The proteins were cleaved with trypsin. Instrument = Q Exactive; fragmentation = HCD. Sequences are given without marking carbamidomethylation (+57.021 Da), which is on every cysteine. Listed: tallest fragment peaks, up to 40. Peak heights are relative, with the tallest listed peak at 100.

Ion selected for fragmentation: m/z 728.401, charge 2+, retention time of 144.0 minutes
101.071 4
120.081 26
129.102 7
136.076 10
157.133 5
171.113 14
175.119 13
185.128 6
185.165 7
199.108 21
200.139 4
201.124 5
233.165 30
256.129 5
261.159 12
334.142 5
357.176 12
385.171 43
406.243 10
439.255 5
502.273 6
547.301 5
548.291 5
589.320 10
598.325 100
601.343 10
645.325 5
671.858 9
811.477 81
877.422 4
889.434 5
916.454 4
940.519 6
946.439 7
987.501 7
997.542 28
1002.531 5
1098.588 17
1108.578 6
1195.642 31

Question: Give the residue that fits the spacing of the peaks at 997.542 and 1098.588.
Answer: The separation is 101.046, consistent with threonine (T) at residue mass 101.048.

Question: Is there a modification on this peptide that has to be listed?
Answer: No, nothing to report.

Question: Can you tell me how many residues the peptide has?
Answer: The peptide is 13 residues long.

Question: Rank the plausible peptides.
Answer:
- LFPTGEPLGQQLR [very high]

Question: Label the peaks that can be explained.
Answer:
175.119 → y1
601.343 → y5
811.477 → y7
406.243 → y7^2
940.519 → y8
997.542 → y9
1098.588 → y10
1195.642 → y11
598.325 → y11^2
671.858 → y12^2
261.159 → b2
645.325 → b6
589.320 → y11-H2O^2
233.165 → a2
171.113 → int. LG
199.108 → int. PT
256.129 → int. PTG
385.171 → int. PTGE
101.071 → imm(Q)
120.081 → imm(F)

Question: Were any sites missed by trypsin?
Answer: Zero missed sites.

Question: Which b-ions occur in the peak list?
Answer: b2 and b6.

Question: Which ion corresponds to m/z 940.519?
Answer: The ion observed at m/z 940.519 is y8. It represents the last 8 residues (EPLGQQLR), charge 1+.

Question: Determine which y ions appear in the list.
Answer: y1, y5, y7, y8, y9, y10, y11 and y12.